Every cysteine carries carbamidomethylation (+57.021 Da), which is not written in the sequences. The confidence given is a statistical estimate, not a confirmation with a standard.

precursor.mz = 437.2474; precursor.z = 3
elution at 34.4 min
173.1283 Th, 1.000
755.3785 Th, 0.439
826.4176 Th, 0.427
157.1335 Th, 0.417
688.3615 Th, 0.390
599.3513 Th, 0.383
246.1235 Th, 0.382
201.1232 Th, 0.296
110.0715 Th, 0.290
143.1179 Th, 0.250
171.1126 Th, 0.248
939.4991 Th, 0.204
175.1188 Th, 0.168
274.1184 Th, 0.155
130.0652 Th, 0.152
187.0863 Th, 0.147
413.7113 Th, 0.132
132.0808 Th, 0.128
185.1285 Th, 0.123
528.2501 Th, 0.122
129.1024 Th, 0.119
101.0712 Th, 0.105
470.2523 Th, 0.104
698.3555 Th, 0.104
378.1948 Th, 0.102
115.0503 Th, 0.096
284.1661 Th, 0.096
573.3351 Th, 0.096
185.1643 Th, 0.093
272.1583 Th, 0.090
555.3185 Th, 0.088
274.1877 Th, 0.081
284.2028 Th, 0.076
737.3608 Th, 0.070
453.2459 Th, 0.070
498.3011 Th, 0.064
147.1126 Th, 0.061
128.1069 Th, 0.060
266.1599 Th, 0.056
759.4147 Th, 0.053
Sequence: TVAVLAGGLSHER
Probability: 0.99
Modifications: none; Share of listed intensity explained: 62%; Taxon: Amycolatopsis mediterranei; Neutral mass: 1308.720 Da
Marked peaks: 175.1188 y1, 528.2501 y4, 698.3555 y6, 755.3785 y7, 378.1948 y7²⁺, 826.4176 y8, 413.7113 y8²⁺, 939.4991 y9, 470.2523 y9²⁺, 201.1232 b2, 272.1583 b3, 737.3608 y7-H2O, 173.1283 a2, 115.0503 internal-GG, 143.1179 internal-VA-CO, 157.1335 internal-LA-CO, 171.1126 internal-VA, 185.1285 internal-LA, 110.0715 imm H

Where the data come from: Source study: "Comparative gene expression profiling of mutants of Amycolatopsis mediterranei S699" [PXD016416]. The sample under study is from Amycolatopsis mediterranei S699. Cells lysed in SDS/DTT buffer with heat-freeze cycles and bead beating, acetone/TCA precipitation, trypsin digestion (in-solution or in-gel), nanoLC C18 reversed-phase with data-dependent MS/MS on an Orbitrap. Experimental condition: material: cells. Digested with trypsin. Mass spectrometer used: Q Exactive.